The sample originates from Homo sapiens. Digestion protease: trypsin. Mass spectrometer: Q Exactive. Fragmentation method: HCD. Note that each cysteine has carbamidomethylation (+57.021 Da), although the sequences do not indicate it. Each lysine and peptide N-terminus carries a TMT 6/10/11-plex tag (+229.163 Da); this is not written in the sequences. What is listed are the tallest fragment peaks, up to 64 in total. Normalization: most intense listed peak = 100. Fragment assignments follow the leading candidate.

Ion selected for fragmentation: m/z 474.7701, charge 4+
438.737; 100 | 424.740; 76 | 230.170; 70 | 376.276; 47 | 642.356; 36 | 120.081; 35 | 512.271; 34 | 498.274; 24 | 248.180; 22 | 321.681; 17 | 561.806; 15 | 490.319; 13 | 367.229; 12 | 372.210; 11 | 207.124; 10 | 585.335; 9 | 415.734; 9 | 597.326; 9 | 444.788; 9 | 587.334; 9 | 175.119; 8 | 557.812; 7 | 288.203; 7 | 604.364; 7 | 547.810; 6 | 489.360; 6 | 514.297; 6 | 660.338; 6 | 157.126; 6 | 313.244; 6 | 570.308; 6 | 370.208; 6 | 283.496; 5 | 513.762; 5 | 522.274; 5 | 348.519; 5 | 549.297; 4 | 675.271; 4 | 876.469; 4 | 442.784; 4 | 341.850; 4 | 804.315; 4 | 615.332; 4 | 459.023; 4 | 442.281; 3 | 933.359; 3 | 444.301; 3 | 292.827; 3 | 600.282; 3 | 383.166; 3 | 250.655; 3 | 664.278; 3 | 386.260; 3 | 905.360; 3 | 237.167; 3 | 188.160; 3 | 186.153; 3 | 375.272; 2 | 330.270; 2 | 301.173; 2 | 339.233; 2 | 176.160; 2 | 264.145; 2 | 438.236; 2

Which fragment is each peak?
376.276: y1
490.319: y2
604.364: y3
367.229: b1
514.297: b2
585.335: b3
642.356: b4
321.681: b4++
370.208: b5++
876.469: b6
438.737: b6++
292.827: b6+++
512.271: b7++
341.850: b7+++
561.806: b8++
597.326: b9++
587.334: y3-NH3
339.233: a1
120.081: Imm-F
230.170: intact tag

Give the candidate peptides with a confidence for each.
HFAGPHFVAVNNK
Probability: 99%

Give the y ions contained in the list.
y1, y2 and y3.

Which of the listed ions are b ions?
b1, b2, b3, b4, b5, b6, b7, b8 and b9.

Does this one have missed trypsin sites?
Zero.

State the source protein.
Tripartite motif-containing protein 3 (TRIM3, O75382), residues 621 to 633.